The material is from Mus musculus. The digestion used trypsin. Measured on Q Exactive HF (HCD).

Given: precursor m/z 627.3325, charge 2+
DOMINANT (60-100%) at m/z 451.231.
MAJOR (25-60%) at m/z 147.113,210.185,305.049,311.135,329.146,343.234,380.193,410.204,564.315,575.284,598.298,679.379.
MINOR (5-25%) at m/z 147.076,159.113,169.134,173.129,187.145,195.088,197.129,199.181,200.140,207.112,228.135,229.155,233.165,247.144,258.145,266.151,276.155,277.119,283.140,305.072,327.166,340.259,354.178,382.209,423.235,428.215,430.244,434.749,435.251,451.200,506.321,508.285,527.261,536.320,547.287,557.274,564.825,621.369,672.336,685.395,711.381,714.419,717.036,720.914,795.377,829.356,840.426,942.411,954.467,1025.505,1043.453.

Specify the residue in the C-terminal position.
Proline, written P.

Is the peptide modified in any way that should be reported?
None to report.

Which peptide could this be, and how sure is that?
EAQVFPPANALP, probability 99%

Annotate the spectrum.
229.155,y2
266.151,int. PPA
283.140,int. PAN
311.135,b3-H2O
329.146,b3
354.178,int. PANA
380.193,int. PPAN
410.204,b4-H2O
428.215,b4
451.231,int. PPANA
547.287,a5
557.274,b5-H2O
564.315,int. PPANAL
575.284,b5
672.336,b6
679.379,y7
840.426,b8
954.467,b9
1025.505,b10

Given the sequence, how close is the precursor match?
The calculated m/z comes out at 627.3299, for an error of +4.2 ppm.

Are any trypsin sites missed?
Zero missed sites.

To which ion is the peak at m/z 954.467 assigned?
m/z 954.467 is assigned as b9, that is, the first 9 residues (EAQVFPPAN), charge 1+.

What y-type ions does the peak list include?
y2 and y7.